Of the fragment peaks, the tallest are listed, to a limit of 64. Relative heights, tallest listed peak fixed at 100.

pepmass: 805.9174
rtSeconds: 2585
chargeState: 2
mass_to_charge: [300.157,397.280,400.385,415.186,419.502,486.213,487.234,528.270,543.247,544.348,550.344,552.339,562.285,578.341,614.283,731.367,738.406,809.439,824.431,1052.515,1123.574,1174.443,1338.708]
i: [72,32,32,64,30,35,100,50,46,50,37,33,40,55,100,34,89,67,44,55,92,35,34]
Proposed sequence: LDAQDAPLLDALDAVA (high)
PTMs: none
Calculated monoisotopic mass: 1609.8199 Da
Mass error: +0.2 ppm
Matched intensity: 34%
Bonds covered: 5 of 15
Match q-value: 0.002
Observed mass: 1609.820 Da
Peptide ends: one end was not made by the enzyme
Stretches of unproven order: L1-A3, Q4-D5, P7-L8, L9-A11, L12-A16
Matched peaks: b3 +LDA 300.157 | b5 +QD 543.247 | b6 +A 614.283 | b8 +PL 824.431 | b11 +LDA 1123.574 | int. DALD 415.186

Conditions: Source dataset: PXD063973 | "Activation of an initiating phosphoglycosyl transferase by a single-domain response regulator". Organism(s): Myxococcus xanthus DK 1622. The sample: strain: DK1622 background; material: cells. The peptides come from proteins digested with trypsin. Fragmentation: HCD; instrument: Orbitrap Exploris 480.